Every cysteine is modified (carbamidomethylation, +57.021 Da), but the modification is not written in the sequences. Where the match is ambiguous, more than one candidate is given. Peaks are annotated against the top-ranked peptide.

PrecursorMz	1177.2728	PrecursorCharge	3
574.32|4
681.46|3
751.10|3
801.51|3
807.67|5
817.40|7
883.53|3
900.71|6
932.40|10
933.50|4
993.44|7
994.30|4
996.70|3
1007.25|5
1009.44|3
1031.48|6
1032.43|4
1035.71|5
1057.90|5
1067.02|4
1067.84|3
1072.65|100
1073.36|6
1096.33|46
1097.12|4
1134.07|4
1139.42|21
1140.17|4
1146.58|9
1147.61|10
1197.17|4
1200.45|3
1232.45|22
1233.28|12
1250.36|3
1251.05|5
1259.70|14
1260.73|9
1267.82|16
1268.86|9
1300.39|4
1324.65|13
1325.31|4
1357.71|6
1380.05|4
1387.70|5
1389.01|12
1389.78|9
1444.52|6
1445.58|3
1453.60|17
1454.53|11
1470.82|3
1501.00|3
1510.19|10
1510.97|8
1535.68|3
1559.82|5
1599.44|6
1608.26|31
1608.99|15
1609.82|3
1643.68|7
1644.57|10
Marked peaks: 574.32 y6, 817.40 y8 +EN, 932.40 y9 +D, 1031.48 y10 +V, 1146.58 y11 +D, 1259.70 y12 +L, 1387.70 y13 +K, 751.10 y14++ +L, 900.71 y17++ +ADI, 1139.42 y21++, 1232.45 y23++ +AD, 1267.82 y24++ +A, 1324.65 y25++ +L, 1389.01 y26++ +E, 1453.60 y27++ +E, 1510.19 y28++ +L, 1608.26 y30++ +PV, 1096.33 y31+++ +A, 883.53 b8, 996.70 b9 +L, 1250.36 b23++, 933.50 y9 isotope, 1032.43 y10 isotope, 1260.73 y12 isotope
ID: MIAPVLEELAADYEGKADILKLDVDENPSTAAK
Posterior probability: 99%
Mods: none
Matched intensity: 47%
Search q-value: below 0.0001
Precursor neutral mass: 3528.797 Da

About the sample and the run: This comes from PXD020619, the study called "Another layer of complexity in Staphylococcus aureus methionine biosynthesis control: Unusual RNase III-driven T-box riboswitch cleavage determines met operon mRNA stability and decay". Source species: Staphylococcus aureus subsp. aureus str. Newman. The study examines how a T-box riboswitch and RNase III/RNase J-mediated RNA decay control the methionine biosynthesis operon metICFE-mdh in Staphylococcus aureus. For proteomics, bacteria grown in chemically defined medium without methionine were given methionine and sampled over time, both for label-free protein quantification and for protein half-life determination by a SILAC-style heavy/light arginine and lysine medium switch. Proteolysis was carried out with trypsin. Fragmentation method: CID. The fragment scans are low resolution (about ±0.5 m/z).